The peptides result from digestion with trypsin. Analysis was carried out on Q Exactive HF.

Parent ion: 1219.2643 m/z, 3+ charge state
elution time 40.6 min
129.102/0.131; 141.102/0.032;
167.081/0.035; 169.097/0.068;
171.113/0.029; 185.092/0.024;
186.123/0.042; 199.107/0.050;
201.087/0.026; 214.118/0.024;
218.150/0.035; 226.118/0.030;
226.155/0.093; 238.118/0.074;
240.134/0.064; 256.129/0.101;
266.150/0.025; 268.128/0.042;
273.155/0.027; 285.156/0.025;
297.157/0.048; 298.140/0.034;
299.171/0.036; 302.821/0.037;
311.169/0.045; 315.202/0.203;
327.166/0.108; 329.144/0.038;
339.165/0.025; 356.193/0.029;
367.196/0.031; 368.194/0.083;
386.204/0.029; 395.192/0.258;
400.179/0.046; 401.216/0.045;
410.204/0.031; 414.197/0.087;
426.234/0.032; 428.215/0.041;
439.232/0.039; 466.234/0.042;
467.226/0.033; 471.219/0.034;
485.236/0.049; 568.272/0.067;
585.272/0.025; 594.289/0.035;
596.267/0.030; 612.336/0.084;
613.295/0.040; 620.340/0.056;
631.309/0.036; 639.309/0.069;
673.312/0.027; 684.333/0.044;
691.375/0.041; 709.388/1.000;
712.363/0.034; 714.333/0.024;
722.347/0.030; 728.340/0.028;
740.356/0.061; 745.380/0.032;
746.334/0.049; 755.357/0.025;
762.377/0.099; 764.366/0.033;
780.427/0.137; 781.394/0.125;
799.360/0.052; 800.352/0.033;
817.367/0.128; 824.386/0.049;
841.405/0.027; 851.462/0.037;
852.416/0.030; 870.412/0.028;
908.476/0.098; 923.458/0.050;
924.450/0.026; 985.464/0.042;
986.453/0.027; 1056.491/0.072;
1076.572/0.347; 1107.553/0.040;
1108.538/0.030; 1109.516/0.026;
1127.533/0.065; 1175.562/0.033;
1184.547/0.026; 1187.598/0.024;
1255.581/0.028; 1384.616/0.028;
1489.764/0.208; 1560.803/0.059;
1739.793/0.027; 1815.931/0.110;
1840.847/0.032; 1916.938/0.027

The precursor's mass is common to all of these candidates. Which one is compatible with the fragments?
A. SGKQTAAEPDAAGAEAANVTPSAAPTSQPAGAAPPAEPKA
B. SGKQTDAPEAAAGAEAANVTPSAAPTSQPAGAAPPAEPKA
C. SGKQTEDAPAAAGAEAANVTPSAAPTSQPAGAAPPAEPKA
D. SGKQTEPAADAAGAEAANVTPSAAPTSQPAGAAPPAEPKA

Which one? C, SGKQTEDAPAAAGAEAANVTPSAAPTSQPAGAAPPAEPKA. Counting the matched b and y ions gives 26 for A, 26 for B, 29 for C and 27 for D.

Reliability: 0.99
Peak identities:
* 141.102 = internal-AP-CO
* 167.081 = internal-PS-H2O
* 169.097 = internal-AP
* 171.113 = internal-TP-CO
* 185.092 = internal-PS
* 186.123 = internal-GK
* 199.107 = internal-TP
* 201.087 = internal-AE
* 214.118 = internal-NV
* 218.150 = y2
* 226.118 = internal-QP
* 226.155 = internal-PK
* 240.134 = internal-APA
* 256.129 = b3-NH3
* 266.150 = internal-APP
* 273.155 = b3
* 285.156 = internal-ANV
* 297.157 = internal-QPA
* 298.140 = internal-PAE
* 311.169 = internal-APAA
* 315.202 = y3
* 327.166 = internal-PSAA
* 329.144 = internal-AGAE
* 356.193 = internal-AANV
* 368.194 = internal-PAAAG
* 386.204 = internal-ANVT
* 395.192 = internal-PPAE
* 400.179 = b8-H2O++
* 401.216 = b4
* 414.197 = internal-PTSQ
* 426.234 = y9++
* 439.232 = internal-PAAAGA
* 485.236 = b5-NH3
* 612.336 = y6
* 613.295 = b6-H2O
* 620.340 = internal-PPAEPK
* 631.309 = b6
* 691.375 = y7-H2O
* 709.388 = y7
* 728.340 = b16++
* 745.380 = y16++
* 746.334 = b7
* 755.357 = b17-NH3++
* 780.427 = y8
* 799.360 = b8-H2O
* 800.352 = b8-NH3
* 817.367 = b8
* 851.462 = y9
* 870.412 = b19++
* 908.476 = y10
* 985.464 = b10
* 1056.491 = b11
* 1076.572 = y12
* 1109.516 = b12-H2O
* 1127.533 = b12
* 1184.547 = b13
* 1187.598 = y13-NH3
* 1255.581 = b14
* 1384.616 = b15
* 1489.764 = y16
* 1560.803 = y17
* 1739.793 = b19
* 1815.931 = y20
* 1840.847 = b20
* 1916.938 = y21